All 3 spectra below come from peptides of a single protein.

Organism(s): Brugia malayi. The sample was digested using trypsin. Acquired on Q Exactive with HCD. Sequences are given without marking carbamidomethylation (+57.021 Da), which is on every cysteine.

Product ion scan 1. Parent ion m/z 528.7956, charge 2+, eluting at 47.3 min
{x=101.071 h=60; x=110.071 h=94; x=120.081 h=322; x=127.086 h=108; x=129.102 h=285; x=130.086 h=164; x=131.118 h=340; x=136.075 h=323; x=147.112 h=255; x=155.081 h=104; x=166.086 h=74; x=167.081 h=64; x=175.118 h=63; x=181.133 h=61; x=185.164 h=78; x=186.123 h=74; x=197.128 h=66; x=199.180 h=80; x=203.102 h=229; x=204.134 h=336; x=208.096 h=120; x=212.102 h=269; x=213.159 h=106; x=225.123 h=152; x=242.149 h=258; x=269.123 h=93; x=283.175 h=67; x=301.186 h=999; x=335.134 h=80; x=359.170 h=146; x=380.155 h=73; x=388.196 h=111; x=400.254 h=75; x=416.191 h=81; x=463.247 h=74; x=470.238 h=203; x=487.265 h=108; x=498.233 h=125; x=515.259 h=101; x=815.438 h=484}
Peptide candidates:
- IQGPNFVPGK: 0.99
Fragment annotation:
ion	m/z
y3	301.19
y8	815.44
y2	204.13
immonium F	120.08
y1-H2O	129.10
int(PN)	212.10
b2	242.15
y1	147.11
y1-NH3	130.09
b2-NH3	225.12
int(PNF)	359.17
int(GP-CO)	127.09
int(GP)	155.08
int(GPN)	269.12
int(GPNF)	416.19
y4	400.25
y2-H2O	186.12
y3-H2O	283.18
int(VP)	197.13
immonium Q	101.07

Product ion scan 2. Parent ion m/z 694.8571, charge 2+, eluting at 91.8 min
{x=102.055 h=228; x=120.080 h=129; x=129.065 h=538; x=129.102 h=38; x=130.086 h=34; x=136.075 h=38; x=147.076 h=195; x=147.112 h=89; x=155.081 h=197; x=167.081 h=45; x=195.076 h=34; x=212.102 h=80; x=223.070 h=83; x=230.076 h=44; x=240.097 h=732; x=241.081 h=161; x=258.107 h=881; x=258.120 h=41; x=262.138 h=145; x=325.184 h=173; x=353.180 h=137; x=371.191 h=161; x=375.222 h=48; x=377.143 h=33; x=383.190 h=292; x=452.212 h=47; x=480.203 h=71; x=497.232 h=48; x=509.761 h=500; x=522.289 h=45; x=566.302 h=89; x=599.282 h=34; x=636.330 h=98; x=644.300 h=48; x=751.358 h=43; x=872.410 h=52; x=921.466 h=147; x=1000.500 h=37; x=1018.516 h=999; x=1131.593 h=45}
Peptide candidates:
- EQIPGLDNFLDK: 0.99
Fragment annotation:
ion	m/z
y9	1018.52
b2	258.11
b2-H2O	240.10
y9²⁺	509.76
int(PGLD)	383.19
a1	102.06
int(PG)	155.08
b3	371.19
b2-NH3	241.08
y8	921.47
y2	262.14
b3-H2O	353.18
immonium F	120.08
y5	636.33
y1	147.11
y10²⁺	566.30
int(PGLDNF)	644.30
y3	375.22
int(PGLDN)	497.23
y10	1131.59
y4	522.29
int(DN)	230.08
y6	751.36
y1-H2O	129.10
y9-H2O	1000.50
y1-NH3	130.09
int(DNF)	377.14

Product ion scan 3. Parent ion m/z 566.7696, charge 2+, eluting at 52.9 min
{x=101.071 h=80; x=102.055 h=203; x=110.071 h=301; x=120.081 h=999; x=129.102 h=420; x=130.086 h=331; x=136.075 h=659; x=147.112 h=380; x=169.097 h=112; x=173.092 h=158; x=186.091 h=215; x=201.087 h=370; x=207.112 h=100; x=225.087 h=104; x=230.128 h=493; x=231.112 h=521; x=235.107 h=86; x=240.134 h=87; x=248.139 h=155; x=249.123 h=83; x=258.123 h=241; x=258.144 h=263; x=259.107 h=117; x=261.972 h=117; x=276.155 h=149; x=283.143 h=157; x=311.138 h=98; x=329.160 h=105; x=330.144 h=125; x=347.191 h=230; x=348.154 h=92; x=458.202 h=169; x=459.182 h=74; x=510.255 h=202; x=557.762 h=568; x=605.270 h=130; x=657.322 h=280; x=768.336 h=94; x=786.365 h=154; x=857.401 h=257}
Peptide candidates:
- QFAEFYAEK: 0.99
Fragment annotation:
ion	m/z
immonium F	120.08
immonium Y	136.08
p-H2O²⁺	557.76
y1-H2O	129.10
y1	147.11
int(AE)	201.09
y1-NH3	130.09
y5	657.32
y2-H2O	258.14
y7	857.40
b2-H2O	258.12
y3	347.19
immonium E	102.06
y4	510.26
b4-H2O	458.20
int(AE-CO)	173.09
int(FY-CO)	283.14
a2	248.14
y6	786.37
y2	276.16
b5-H2O	605.27
b3-NH3	330.14
b2-NH3	259.11
int(YA-CO)	207.11
int(FY)	311.14
b6-H2O	768.34
int(FAE)	348.15
int(YA)	235.11
a1	101.07
b4-NH3	459.18

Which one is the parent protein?
BMA-EEF-2 (bma-eef-2, A0A0H5S693).

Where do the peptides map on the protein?
QFAEFYAEK (238-246), IQGPNFVPGK (423-432), EQIPGLDNFLDK (840-851).

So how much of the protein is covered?
The sequence coverage is 31 of 852 residues, equal to 4%.